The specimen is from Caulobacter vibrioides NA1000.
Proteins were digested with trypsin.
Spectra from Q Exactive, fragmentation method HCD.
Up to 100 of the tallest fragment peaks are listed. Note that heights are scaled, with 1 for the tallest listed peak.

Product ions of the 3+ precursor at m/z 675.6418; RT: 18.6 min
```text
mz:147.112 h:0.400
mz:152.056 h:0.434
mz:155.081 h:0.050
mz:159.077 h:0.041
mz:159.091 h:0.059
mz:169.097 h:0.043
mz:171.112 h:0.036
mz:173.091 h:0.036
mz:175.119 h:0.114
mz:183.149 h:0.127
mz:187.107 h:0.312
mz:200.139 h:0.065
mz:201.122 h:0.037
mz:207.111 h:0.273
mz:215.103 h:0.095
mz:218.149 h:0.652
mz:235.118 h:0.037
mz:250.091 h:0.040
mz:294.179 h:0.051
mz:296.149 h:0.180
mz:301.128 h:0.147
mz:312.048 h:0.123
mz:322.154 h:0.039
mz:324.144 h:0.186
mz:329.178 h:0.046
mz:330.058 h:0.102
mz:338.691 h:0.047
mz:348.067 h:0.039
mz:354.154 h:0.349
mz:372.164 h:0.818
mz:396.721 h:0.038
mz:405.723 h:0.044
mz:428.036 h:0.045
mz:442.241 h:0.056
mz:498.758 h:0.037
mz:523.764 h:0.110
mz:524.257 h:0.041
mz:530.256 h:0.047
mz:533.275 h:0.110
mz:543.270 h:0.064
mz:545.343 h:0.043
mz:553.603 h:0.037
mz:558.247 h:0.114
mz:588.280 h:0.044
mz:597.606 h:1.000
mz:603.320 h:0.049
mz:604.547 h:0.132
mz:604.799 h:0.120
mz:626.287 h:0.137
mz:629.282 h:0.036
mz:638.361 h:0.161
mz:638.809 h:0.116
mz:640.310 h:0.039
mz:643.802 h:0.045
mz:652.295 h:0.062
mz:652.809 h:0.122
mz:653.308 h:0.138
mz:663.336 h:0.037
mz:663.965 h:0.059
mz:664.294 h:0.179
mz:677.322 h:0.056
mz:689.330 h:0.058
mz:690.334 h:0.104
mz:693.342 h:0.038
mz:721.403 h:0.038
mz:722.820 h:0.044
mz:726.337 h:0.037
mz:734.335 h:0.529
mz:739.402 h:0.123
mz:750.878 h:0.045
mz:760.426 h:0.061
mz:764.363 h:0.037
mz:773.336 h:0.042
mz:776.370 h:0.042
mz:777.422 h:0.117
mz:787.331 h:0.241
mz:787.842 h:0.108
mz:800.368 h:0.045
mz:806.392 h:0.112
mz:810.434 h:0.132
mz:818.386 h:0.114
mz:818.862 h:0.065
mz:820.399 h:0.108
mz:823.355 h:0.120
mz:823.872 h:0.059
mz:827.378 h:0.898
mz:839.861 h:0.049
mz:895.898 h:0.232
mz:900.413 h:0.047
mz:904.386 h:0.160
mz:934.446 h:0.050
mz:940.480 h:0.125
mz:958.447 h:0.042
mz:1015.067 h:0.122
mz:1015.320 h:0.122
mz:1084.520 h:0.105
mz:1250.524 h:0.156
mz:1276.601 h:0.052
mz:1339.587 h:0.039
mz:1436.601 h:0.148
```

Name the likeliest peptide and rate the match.
AYHWYEEAERQGSAEAK
Est. probability: 99%

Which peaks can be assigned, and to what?
147.11	y1
159.08	int(SA)
159.09	imm(W)
200.14	y2-H2O
201.12	y2-NH3
207.11	a2
218.15	y2
296.15	int(HW-CO)
301.13	int(YH)
324.14	int(HW)
329.18	y3-H2O
354.15	b3-H2O
372.16	b3
523.76	y10++
558.25	b4
588.28	y11++
597.61	y15+++
643.80	y12-H2O++
652.81	y12++
653.31	y12++ isotope
690.33	y7
734.34	y13++
818.39	y14-H2O++
818.86	y14-NH3++
827.38	y14++
839.86	b14++
895.90	y15++
904.39	b15++
958.45	y9-NH3
Probably mixed in: DRVAPVTAEGSYTPERFK (3+), giving y2 294.18, b4 442.24, b6 638.36, b7 739.40, y6 777.42, y7 940.48